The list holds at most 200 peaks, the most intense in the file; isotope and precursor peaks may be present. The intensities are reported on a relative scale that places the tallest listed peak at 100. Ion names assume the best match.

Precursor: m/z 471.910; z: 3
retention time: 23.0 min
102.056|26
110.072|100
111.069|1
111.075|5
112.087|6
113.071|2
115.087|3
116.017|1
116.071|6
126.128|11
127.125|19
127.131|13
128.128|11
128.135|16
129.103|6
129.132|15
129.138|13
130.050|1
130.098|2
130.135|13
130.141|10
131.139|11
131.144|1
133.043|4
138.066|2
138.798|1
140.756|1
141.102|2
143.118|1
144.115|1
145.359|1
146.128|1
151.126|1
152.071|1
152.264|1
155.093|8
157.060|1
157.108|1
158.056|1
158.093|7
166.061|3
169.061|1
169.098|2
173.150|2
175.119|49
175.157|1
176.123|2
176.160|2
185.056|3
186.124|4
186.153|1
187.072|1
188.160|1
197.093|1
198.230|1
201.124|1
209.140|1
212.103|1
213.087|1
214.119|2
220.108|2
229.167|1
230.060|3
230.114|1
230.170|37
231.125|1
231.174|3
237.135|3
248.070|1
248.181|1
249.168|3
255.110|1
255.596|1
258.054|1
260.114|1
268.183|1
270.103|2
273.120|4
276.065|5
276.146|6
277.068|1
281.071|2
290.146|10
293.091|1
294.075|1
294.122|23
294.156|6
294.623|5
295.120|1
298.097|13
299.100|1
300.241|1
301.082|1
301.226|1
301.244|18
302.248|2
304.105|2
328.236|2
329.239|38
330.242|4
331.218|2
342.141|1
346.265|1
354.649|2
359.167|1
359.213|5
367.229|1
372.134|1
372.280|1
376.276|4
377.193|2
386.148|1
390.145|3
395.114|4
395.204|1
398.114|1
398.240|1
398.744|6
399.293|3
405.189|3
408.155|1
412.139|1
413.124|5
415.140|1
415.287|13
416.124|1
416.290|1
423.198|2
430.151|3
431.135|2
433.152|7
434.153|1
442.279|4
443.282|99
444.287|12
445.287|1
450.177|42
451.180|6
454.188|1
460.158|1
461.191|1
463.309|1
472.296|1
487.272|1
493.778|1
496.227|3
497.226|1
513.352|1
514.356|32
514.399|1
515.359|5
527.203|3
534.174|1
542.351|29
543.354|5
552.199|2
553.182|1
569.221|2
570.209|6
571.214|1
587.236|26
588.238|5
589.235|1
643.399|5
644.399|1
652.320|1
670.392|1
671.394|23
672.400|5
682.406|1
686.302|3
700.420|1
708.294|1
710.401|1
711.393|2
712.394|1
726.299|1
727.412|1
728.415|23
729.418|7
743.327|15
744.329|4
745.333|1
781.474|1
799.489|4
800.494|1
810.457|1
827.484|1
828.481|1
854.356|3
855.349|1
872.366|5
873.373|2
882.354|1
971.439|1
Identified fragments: 110.07: H immonium | 443.28: b_2 | 175.12: y_1 | 450.18: y_3 | 329.24: b_1 | 230.17: intact tag | 514.36: a_3 | 542.35: b_3 | 587.24: y_4 | 102.06: E immonium | 294.12: y_4²⁺ | 728.42: b_5 | 671.39: b_4 | 127.13: reporter ion | 301.24: a_1 | 128.14: reporter ion | 743.33: y_6 | 129.13: reporter ion | 130.14: reporter ion | 127.13: reporter ion | 415.29: a_2 | 298.10: internal HC(+57.02) | 129.14: reporter ion | 444.29: b_2+i | 126.13: reporter ion | 131.14: reporter ion | 128.13: reporter ion | 130.14: reporter ion | 290.15: y_2 | 729.42: b_5+i | 158.09: y_1-NH3 | 433.15: y_3-NH3 | 294.16: internal GVH | 112.09: R-NH3 immonium | 570.21: y_4-NH3 | 451.18: y_3+i | 872.37: y_7 | 294.62: y_4²⁺+i | 543.35: b_3+i | 276.07: internal C(+57.02)D | 643.40: a_4 | 588.24: y_4+i | 672.40: b_4+i | 111.08: H immonium+i | 515.36: a_3+i | 413.12: internal HC(+57.02)D | 330.24: b_1+i | 186.12: internal NV-CO | 273.12: y_2-NH3 | 133.04: C(cam) immonium | 799.49: a_6 | 744.33: y_6+i | 686.30: y_5 | 231.17: intact tag+i | 237.14: internal VH | 854.36: y_7-H2O | 711.39: b_5-NH3 | 270.10: internal HC(+57.02)-CO | 214.12: internal NV | 873.37: y_7+i | 176.12: y_1+i | 302.25: a_1+i | 569.22: y_4-H2O | 423.20: internal EGVH | 157.11: y_1-H2O | 726.30: y_6-NH3 | 827.48: b_6 | 454.19: internal GVHC(+57.02) | 710.40: b_5-H2O | 187.07: internal EG | 131.14: reporter ion | 700.42: a_5 | 248.07: internal C(+57.02)D-CO | 434.15: y_3-NH3+i | 644.40: a_4+i | 745.33: y_6+2i | 209.14: internal VH-CO | 277.07: internal C(+57.02)D+i | 800.49: a_6+i | 299.10: internal HC(+57.02)+i | 571.21: y_4-NH3+i | 971.44: y_8 | 445.29: b_2+2i | 416.29: a_2+i | 810.46: b_6-NH3 | 712.39: b_5-NH3+i | 828.48: b_6+i | 169.06: internal EG-H2O
Candidates, best first:
* (+229.16)-VNVEGVHC(+57.02)DR - 0.99
Elemental formula: C55[13C]4H97N18[15N]O19S; Calculated mass: 1412.7033 Da; Intensity explained: 85%; Bond coverage: 9 of 9; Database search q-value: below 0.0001; Protein: Laminin subunit alpha-2 (Lama2, Q60675); Protein positions: 1134-1143; Taxon: Mus musculus; Observed mass: 1412.708 Da; Order not fixed by the main ion series: none

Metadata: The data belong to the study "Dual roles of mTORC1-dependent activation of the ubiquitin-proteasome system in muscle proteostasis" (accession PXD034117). This sample is of Mus musculus origin. Recorded for this sample: material: skeletal muscle. The peptides result from digestion with trypsin. Measured on Q Exactive HF.